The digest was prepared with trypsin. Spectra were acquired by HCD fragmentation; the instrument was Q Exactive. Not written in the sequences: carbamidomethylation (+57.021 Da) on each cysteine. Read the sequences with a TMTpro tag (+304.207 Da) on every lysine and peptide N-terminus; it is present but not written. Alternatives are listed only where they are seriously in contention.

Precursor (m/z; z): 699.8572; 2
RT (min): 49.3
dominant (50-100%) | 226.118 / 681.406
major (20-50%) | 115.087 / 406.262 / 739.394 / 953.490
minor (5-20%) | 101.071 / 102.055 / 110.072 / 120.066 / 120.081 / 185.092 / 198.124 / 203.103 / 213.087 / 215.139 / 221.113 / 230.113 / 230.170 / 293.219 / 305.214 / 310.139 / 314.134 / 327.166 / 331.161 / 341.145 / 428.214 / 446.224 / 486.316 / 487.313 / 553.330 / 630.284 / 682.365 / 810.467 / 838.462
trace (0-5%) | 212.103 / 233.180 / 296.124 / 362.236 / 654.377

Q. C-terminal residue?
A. T, that is, threonine.

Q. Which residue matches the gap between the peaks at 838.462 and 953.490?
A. The match is aspartate (D): gap 115.028, residue mass 115.027.

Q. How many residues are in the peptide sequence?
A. Number of residues: 10.

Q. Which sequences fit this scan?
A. TFEGVDPQTT [very strong]

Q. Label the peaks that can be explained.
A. 120.07: y1, 221.11: y2, 446.22: y4, 406.26: b1, 553.33: b2, 739.39: b4, 838.46: b5, 953.49: b6, 102.06: y1-H2O, 203.10: y2-H2O, 331.16: y3-H2O, 428.21: y4-H2O, 654.38: a3, 810.47: a5, 327.17: int PQT, 341.15: int DPQ, 101.07: Imm-Q, 120.08: Imm-F, 305.21: tag ion

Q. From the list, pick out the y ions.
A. y1, y2 and y4.

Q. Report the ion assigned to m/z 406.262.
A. You are looking at b1 at m/z 406.262, which corresponds to the first residue (T), charge 1+.